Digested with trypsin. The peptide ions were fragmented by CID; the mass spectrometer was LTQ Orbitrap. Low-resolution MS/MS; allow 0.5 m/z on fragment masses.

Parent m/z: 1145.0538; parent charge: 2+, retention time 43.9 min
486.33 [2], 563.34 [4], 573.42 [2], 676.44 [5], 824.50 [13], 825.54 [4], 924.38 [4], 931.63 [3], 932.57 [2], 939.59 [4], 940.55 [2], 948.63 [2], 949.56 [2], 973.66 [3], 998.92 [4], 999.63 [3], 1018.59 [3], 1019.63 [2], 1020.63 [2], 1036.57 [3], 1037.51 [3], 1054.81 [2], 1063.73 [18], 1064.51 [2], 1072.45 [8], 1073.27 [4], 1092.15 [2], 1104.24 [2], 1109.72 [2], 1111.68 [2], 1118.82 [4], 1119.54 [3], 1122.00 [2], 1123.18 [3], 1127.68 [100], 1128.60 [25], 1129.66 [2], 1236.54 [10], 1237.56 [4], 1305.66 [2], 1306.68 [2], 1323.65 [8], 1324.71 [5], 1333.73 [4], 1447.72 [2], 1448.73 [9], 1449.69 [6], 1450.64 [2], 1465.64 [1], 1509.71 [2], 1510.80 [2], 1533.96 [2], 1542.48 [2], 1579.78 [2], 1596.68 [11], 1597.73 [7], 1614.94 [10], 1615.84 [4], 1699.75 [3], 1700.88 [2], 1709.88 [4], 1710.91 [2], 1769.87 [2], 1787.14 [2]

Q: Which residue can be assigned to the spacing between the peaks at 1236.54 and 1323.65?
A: A difference of 87.11 is observed; it matches serine (S), residue mass 87.03.

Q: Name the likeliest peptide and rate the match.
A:
#1 QSQVHLSWSPAEDHNSPIEK 99%

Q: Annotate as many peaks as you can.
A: 486.33 = y4; 563.34 = b5-NH3; 573.42 = y5; 676.44 = b6-NH3; 824.50 = y7; 825.54 = y7 isotope; 939.59 = y8; 940.55 = y8 isotope; 949.56 = b8-NH3; 973.66 = y17++; 1036.57 = b9-NH3; 1037.51 = y18++; 1236.54 = y11; 1237.56 = y11 isotope; 1323.65 = y12; 1324.71 = y12 isotope; 1333.73 = b12-NH3; 1447.72 = b13-H2O; 1448.73 = b13-NH3; 1449.69 = b13-NH3 isotope; 1596.68 = y14; 1597.73 = y14 isotope; 1699.75 = b15-NH3; 1700.88 = b15-NH3 isotope; 1709.88 = y15; 1710.91 = y15 isotope

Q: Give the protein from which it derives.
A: Neural cell adhesion molecule L1 (L1cam, P11627), residues 627 to 646.

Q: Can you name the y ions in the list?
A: y4, y5, y7, y8, y11, y12, y14, y15, y17 and y18.

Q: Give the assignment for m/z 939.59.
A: It is y8 at m/z 939.59: the last 8 residues (DHNSPIEK), charge 1+.

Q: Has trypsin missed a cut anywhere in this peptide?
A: The peptide contains none.